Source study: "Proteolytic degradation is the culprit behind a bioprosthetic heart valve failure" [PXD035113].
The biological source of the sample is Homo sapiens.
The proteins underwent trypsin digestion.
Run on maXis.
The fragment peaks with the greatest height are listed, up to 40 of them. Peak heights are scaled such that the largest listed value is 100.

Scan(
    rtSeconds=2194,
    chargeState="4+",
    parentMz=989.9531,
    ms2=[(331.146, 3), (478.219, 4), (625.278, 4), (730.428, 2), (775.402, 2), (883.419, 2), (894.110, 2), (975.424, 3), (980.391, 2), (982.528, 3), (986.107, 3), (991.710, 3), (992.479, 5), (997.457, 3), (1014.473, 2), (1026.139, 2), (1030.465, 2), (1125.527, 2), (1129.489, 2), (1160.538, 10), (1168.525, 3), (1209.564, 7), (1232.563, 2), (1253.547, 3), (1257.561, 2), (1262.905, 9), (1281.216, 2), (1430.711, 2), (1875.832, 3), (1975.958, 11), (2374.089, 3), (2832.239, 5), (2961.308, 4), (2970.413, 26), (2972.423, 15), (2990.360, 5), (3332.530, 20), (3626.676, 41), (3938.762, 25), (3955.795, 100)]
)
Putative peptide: [+57.0215]-LC[+57.0215]FFPFVENGHSESSGQTHLEGDTVQIIC[+57.0215]NTGYR
Confidence in the match: 0.40
Next best: none close
Assigned peaks:
  883.419 y7
  3332.530 y30
  1160.538 y31+++
  3626.676 y32
  1209.564 y32+++
  1262.905 y33+++
  331.146 b2
  478.219 b3
  625.278 b4
  2961.308 b26